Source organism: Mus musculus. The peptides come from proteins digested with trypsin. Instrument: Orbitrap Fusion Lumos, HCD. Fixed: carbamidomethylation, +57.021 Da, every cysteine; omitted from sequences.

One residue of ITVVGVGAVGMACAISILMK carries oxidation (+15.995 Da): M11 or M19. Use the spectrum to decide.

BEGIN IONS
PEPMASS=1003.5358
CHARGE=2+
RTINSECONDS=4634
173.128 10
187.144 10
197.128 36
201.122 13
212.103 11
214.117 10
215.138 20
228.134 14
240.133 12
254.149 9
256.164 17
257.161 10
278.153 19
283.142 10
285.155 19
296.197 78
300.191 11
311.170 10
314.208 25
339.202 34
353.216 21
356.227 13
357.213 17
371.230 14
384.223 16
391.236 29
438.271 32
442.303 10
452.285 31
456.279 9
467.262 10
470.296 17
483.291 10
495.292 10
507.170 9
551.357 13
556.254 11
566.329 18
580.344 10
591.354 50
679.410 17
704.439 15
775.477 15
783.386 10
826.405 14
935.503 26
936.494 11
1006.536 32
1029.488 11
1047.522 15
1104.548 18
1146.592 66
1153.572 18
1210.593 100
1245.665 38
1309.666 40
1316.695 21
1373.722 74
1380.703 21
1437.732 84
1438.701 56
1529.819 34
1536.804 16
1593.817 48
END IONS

With the modification at M11, the peptide reads ITVVGVGAVGM[Oxidation]ACAISILMK. Fits M11, not M19: y3 at 391.236, y5 at 591.354 and y9 at 1006.536.

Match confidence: highly likely, 90%
Labelled peaks: y2 (278.15), y3 (391.24), y5 (591.35), y6 (704.44), y7 (775.48), y8 (935.50), y9 (1006.54), y10 (1153.57), y11 (1210.59), y12 (1309.67), y13 (1380.70), y14 (1437.73), y15 (1536.80), y16 (1593.82), b2 (215.14), b3 (314.21), b5 (470.30), y11-CH4SO (1146.59), y12-CH4SO (1245.67), y14-CH4SO (1373.72), y16-CH4SO (1529.82), b2-H2O (197.13), b3-H2O (296.20), b5-H2O (452.29), b6-H2O (551.36), b8-H2O (679.41), a2 (187.14), a5 (442.30), int TV-CO (173.13), int TV (201.12), int GVG (214.12), int VGA (228.13), int VVG (256.16), int GVGA (285.16), int TVV (300.19), int TVVG (357.21)